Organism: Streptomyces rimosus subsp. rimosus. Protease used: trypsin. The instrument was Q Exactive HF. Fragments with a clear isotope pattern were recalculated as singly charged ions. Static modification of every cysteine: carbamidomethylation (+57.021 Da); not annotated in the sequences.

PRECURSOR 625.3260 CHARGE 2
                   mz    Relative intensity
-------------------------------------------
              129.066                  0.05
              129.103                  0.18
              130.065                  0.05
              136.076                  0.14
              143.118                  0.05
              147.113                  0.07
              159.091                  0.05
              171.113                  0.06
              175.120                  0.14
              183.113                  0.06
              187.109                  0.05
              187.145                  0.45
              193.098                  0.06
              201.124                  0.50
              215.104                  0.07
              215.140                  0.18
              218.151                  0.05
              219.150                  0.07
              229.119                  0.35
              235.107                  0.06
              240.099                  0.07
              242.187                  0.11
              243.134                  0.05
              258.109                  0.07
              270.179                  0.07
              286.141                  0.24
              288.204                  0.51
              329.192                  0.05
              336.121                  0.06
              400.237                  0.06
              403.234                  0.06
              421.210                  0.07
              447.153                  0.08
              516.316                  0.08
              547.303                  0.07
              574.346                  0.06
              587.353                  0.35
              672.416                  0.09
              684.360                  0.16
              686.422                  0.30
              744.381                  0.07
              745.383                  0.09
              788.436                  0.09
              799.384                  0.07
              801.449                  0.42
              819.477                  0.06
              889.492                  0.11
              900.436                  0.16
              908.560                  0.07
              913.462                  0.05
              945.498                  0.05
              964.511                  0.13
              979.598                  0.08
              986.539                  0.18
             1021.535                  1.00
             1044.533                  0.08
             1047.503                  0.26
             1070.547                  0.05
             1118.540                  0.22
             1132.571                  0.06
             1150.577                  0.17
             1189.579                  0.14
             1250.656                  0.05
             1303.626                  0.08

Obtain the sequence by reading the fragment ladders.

The 2+ precursor at m/z 625.3260 corresponds to a neutral mass of 1248.637 Da.

The y series is read from the C-terminus and starts from water plus a proton (19.018):
y1 175.120: +156.102 = R
y2 288.204: +113.084 = L/I
y3 403.234: +115.030 = D
y4 516.316: +113.082 = L/I
y5 587.353: +71.037 = A
y6 686.422: +99.069 = V
y7 801.449: +115.027 = D
y8 964.511: +163.062 = Y
y9 1021.535: +57.024 = G
y10 1150.577: +129.042 = E
Last y -> MH+ (whole peptide): 99.07 = V

b series, read from the N-terminus, beginning at a proton (1.007):
b2 229.119: +228.112 = a gap (could be D + L/I, or E + V, or M + P, in either order)
b3 286.141: +57.022 = G

Result: VEGYDVALDLR, 1248.635 Da (calculated). Note that the steps do not separate L from I.

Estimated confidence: high, 99%
Labelled peaks:
175.120: y1
288.204: y2
403.234: y3
516.316: y4
587.353: y5
686.422: y6
801.449: y7
964.511: y8
1021.535: y9
1150.577: y10
229.119: b2
286.141: b3
1132.571: y10-H2O
201.124: a2
143.118: int(VA-CO)
171.113: int(VA)
187.109: int(DV-CO)
215.104: int(DV)
336.121: int(GYD)
136.076: imm(Y)